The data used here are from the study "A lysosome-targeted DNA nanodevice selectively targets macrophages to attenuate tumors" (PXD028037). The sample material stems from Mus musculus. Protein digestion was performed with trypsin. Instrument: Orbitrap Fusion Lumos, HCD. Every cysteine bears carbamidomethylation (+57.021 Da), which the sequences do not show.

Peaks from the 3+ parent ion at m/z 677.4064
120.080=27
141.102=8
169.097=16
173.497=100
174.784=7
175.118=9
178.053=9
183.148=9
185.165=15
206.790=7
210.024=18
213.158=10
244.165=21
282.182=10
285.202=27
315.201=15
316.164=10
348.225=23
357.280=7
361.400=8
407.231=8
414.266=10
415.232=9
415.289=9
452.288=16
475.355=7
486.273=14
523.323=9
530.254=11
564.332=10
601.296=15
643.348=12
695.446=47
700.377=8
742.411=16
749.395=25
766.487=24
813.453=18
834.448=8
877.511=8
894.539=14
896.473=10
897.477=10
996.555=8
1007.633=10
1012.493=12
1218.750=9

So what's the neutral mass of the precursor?
Multiplying (m/z − 1.00728) by 3 gives a neutral mass of 2029.197 Da.

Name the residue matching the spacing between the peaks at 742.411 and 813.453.
The spacing comes out at 71.042. That corresponds to alanine (A), residue mass 71.037.

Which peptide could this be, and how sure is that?
IVDPAFVAPLLQAPALVAPK
Assignment confidence: 99%

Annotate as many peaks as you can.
{"y7+": 695.446, "imm F": 120.080, "y8+": 766.487, "y7++": 348.225, "y2+": 244.165, "b8+": 813.453, "b7+": 742.411, "PLLQ internal": 452.288, "y3+": 315.201, "a2+": 185.165, "y9+": 894.539, "PAFVA internal": 486.273, "b6+": 643.348, "PAF internal": 316.164, "y10+": 1007.633, "APL internal": 282.182, "y4+": 414.266, "b2+": 213.158, "PAFV internal": 415.232, "PLLQA internal": 523.323, "y9-NH3+": 877.511, "b4-H2O+": 407.231}

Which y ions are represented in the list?
y2, y3, y4, y7, y8, y9 and y10.

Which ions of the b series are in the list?
b2, b6, b7 and b8.